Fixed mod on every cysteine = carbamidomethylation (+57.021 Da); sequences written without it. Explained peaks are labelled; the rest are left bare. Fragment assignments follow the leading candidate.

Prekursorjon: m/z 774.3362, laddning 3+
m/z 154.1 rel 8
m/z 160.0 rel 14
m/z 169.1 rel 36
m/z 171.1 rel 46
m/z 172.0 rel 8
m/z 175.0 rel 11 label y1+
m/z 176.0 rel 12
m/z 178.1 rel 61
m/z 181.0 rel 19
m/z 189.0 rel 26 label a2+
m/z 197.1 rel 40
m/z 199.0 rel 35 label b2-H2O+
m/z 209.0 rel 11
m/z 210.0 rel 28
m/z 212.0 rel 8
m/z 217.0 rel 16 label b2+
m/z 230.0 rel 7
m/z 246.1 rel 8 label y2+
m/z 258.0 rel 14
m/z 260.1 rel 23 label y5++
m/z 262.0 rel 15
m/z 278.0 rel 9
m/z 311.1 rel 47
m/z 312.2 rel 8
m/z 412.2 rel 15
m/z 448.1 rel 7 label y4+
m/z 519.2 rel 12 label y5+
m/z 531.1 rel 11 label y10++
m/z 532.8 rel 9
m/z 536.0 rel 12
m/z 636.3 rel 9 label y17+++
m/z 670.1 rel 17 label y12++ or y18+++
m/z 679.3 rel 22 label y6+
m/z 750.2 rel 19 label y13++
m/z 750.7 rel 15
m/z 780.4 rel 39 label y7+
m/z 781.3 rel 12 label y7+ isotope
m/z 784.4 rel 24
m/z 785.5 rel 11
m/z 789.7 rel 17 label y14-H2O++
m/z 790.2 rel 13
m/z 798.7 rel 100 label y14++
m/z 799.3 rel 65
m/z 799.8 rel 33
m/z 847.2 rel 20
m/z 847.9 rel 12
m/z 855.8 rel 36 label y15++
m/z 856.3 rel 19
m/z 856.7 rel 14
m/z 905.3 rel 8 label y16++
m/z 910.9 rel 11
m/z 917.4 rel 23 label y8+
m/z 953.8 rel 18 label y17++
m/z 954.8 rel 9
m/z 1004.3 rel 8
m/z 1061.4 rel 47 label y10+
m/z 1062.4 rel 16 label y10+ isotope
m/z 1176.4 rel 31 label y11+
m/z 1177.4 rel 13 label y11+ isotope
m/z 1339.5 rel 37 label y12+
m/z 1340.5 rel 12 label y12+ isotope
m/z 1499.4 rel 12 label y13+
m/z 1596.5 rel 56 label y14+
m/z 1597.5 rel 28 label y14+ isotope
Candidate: SEPTPVNPCYDGSHTCATTAR, probability 0.99
Molecular formula: C94H145N29O36S2
Precursor mass error: +0.8 ppm
Intensity explained: 51%
Backbone bonds with an ion: 16 of 20
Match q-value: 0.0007
Observed mass: 2319.987 Da
Cleavage: one end was not made by the enzyme

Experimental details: The peptides come from proteins digested with trypsin. Precursors were fragmented using HCD. The fragment scans are low resolution (about ±0.5 m/z).